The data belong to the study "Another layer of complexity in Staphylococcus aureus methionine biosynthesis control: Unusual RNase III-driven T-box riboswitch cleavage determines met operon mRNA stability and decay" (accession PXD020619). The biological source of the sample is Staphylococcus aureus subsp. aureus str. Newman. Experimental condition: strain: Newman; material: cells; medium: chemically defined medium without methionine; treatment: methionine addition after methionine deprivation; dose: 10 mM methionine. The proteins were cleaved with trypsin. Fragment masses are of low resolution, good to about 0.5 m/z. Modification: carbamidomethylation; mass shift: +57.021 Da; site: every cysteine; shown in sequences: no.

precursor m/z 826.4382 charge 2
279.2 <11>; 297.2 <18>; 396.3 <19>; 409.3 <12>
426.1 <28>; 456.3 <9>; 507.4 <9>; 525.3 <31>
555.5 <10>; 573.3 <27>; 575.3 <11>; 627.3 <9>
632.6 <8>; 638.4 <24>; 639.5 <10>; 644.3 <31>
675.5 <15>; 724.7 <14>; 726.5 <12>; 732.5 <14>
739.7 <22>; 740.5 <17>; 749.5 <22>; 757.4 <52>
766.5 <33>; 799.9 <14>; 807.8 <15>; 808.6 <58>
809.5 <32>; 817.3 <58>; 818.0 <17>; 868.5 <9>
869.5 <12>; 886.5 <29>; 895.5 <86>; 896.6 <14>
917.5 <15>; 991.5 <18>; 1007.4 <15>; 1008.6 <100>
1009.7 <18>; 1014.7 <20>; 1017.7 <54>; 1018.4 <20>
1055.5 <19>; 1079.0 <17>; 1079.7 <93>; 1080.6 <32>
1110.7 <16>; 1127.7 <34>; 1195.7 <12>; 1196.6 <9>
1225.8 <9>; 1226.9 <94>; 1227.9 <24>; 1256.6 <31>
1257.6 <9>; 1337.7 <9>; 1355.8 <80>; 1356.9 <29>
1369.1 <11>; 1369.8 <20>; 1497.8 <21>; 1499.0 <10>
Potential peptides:
1. CK(+8)EFALEQIELQK(+8), almost certain, 99%
Mods: a heavy SILAC label on K2 and a heavy SILAC label on K13
Elemental formula: C60[13C]12H118N14[15N]4O23S
Monoisotopic mass: 1650.8622 Da
Share of listed intensity explained: 71%
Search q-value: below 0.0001
Source protein: Isoleucine--tRNA ligase (ileS, A6QG93)
Residues: 124-136
Taxon: Staphylococcus aureus
Measured neutral mass: 1650.862 Da
Order not shown by the fragments: C1-K2
Interpreted peaks: 396.3: y3; 525.3: y4; 638.4: y5; 766.5: y6; 895.5: y7; 1008.6: y8; 1079.7: y9; 1226.9: y10; 1355.8: y11; 297.2: b2; 426.1: b3; 573.3: b4; 644.3: b5; 757.4: b6; 886.5: b7; 1014.7: b8; 1127.7: b9; 1256.6: b10; 1369.8: b11; 1497.8: b12; 507.4: y4-H2O; 279.2: b2-H2O; 409.3: b3-NH3; 627.3: b5-NH3; 868.5: b7-H2O; 869.5: b7-NH3; 1110.7: b9-NH3; 749.5: y6-NH3 or b12++; 817.3: p-H2O++; 639.5: y5 isotope; 896.6: y7 isotope; 1009.7: y8 isotope; 1080.6: y9 isotope; 1227.9: y10 isotope; 1257.6: b10 isotope; 1356.9: y11 isotope; 1499.0: b12 isotope